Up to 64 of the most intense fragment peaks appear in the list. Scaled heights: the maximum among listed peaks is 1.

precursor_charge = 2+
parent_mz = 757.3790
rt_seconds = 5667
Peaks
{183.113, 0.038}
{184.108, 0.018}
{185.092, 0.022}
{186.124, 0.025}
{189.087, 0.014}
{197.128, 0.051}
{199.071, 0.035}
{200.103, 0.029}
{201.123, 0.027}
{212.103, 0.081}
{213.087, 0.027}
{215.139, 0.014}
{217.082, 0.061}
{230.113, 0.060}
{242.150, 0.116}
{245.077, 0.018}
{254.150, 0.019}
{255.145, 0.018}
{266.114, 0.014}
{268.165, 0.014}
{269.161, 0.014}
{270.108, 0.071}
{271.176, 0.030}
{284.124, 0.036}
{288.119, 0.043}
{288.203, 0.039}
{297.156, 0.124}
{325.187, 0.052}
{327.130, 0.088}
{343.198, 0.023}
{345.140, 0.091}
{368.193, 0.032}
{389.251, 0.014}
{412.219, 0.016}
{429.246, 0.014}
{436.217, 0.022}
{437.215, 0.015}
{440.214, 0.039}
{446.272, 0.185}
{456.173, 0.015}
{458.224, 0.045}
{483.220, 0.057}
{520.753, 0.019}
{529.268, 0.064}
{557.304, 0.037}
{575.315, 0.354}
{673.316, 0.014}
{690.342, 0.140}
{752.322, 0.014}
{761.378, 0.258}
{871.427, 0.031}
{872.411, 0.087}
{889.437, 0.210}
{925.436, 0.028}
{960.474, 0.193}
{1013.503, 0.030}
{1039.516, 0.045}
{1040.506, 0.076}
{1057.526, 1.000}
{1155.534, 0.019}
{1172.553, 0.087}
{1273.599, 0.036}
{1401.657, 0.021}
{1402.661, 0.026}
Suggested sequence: none found
Neutral mass: 1512.743 Da

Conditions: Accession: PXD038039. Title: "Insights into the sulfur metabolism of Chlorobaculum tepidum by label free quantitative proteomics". Sample source (organism): Chlorobaculum tepidum TLS. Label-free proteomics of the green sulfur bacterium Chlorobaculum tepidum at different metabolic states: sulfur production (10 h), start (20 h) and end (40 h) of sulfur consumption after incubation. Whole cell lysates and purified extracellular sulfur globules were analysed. Sample details: material: whole cell lysate; time: 40 hours post incubation. Enzyme used for proteolysis: trypsin. Which fragmentation method? HCD.